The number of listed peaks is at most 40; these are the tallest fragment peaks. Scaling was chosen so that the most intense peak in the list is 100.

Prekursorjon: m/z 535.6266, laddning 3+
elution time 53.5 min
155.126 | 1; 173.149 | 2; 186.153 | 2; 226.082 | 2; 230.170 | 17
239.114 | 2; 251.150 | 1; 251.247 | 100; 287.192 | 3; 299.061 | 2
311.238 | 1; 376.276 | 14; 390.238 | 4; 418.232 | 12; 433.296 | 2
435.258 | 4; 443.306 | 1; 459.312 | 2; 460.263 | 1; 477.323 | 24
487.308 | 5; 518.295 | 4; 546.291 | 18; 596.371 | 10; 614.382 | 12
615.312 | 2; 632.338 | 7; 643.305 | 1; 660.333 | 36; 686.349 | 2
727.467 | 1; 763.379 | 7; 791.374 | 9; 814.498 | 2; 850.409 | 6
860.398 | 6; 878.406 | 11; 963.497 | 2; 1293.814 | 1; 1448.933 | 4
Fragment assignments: 230.170 -> whole tag, 239.114 -> internal-HT, 251.150 -> internal-IH, 287.192 -> b1, 376.276 -> y1, 390.238 -> a2, 418.232 -> b2, 459.312 -> y2-H2O, 477.323 -> y2, 518.295 -> a3, 546.291 -> b3, 596.371 -> y3-H2O, 614.382 -> y3, 632.338 -> a4, 643.305 -> b4-NH3, 660.333 -> b4, 727.467 -> y4, 763.379 -> a5, 791.374 -> b5, 814.498 -> y5, 850.409 -> a6, 860.398 -> b6-H2O, 878.406 -> b6
Match: [+229.1629]-GMQNMSIHTK[+229.1629]
Assignment confidence: 0.99
Formula: C62[13C]8H119N17[15N]2O19S2; Error: -0.0 ppm; Bonds covered: 9 of 9; Specificity: one end was not made by the enzyme

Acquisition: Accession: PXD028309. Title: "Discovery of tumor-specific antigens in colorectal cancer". The sample was taken from Homo sapiens. Sample details: material: colon tissue (tumor and matched normal adjacent tissue); clinical group: colorectal cancer patient; extract: MHC class I immunoprecipitation (W6/32); tmt channels: normal adjacent tissue (126) and tumor (127N). Protease for the digest: trypsin. The mass spectrometer used for acquisition was Orbitrap Exploris 480.